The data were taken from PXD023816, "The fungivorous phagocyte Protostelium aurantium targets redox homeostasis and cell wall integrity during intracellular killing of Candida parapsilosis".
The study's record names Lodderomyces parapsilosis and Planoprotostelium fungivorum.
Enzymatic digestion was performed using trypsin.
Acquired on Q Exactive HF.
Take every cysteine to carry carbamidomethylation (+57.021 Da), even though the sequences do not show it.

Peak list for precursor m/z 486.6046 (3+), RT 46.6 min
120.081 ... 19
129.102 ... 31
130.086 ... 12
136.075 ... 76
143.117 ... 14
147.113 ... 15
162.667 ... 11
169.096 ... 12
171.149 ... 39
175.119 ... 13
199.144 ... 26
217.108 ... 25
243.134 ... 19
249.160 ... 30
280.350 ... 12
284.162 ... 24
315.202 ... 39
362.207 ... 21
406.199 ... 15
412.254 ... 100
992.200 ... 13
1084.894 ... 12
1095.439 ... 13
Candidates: {"VVYIELNSQPPAK": "probable"}
Modifications: none; Formula: C67H108N16O20; Error: -0.4 ppm; Intensity explained: 68%; Bonds covered: 5 of 12; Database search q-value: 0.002; Neutral mass: 1456.792 Da; Order taken from the database: I4-Q9, P11-A12
Fragment ions:
120.081 ... 19 [?]
129.102 ... 31 [y1-H2O]
130.086 ... 12 [y1-NH3]
136.075 ... 76 [Y immonium]
143.117 ... 14 [?]
147.113 ... 15 [y1]
162.667 ... 11 [?]
169.096 ... 12 [int PA]
171.149 ... 39 [a2]
175.119 ... 13 [?]
199.144 ... 26 [b2]
217.108 ... 25 [?]
243.134 ... 19 [int IE]
249.160 ... 30 [?]
280.350 ... 12 [?]
284.162 ... 24 [?]
315.202 ... 39 [y3]
362.207 ... 21 [b3]
406.199 ... 15 [int YIE]
412.254 ... 100 [y4]
992.200 ... 13 [?]
1084.894 ... 12 [?]
1095.439 ... 13 [?]